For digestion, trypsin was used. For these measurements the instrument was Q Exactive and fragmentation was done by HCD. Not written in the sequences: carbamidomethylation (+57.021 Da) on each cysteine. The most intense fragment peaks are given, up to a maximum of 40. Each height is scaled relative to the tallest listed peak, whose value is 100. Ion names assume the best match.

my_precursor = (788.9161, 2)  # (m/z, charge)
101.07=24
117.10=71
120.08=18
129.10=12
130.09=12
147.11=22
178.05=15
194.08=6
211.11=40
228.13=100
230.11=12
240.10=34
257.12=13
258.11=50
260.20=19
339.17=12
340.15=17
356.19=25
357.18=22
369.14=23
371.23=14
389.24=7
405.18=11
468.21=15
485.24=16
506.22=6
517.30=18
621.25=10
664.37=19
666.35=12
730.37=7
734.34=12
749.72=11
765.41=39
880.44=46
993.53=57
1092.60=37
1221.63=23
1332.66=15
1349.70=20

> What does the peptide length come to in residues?
It contains 13 residues.

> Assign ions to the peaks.
- b2, 228.13
- y8, 993.53
- int QE, 258.11
- y7, 880.44
- b2-NH3, 211.11
- y6, 765.41
- y9, 1092.60
- int QE-H2O, 240.10
- b3, 356.19
- Imm-Q, 101.07
- y10, 1221.63
- int QEV, 357.18
- y1, 147.11
- y11, 1349.70
- y2, 260.20
- y5, 664.37
- y4, 517.30
- Imm-F, 120.08
- b4, 485.24
- y11-NH3, 1332.66
- b4-NH3, 468.21
- y3-H2O, 371.23
- int QQ, 257.12
- y1-H2O, 129.10
- b3-NH3, 339.17
- y1-NH3, 130.09
- int QE-CO, 230.11
- y11-H2O++, 666.35
- int FQE, 405.18
- y3, 389.24
- y12-H2O++, 730.37
- int TFQE, 506.22

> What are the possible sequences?
VQQEVLDTFQEIK
ID confidence: 99%